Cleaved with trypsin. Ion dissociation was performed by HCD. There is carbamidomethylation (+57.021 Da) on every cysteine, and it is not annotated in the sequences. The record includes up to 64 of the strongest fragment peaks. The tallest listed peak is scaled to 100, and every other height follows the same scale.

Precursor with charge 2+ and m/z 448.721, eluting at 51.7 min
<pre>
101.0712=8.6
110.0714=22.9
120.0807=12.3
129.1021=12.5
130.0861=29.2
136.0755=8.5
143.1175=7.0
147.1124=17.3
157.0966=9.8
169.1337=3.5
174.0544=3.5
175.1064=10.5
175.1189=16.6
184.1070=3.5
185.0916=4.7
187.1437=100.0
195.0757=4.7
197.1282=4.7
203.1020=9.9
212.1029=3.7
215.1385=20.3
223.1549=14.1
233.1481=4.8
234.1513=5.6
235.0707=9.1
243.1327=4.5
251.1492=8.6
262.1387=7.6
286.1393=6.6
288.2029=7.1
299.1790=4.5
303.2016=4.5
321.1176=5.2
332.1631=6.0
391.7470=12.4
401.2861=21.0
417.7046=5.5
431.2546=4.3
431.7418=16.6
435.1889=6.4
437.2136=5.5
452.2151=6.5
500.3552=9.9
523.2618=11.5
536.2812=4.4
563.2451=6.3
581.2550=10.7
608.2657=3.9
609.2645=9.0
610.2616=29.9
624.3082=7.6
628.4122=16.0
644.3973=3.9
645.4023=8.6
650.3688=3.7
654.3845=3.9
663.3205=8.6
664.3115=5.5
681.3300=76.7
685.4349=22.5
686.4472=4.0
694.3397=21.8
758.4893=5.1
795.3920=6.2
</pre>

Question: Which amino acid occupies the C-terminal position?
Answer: That is lysine (K).

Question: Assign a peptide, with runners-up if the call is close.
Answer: TTLEW(kyn)DK
Confidence: 90%

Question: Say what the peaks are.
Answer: y1-H2O (129.1021); y1-NH3 (130.0861); y1 (147.1124); a2 (175.1064); b2-H2O (185.0916); b2 (203.1020); y2 (262.1387); y3-NH3 (435.1889); y3 (452.2151); y4-H2O (563.2451); y4 (581.2550); y5 (694.3397); y6 (795.3920)

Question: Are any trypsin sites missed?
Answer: There are none.

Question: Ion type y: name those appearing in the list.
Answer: y1, y2, y3, y4, y5 and y6.

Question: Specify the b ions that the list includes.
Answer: b2.

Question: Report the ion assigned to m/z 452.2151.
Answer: The annotation at m/z 452.2151 is y3, which stands for the last 3 residues (WDK), charge 1+.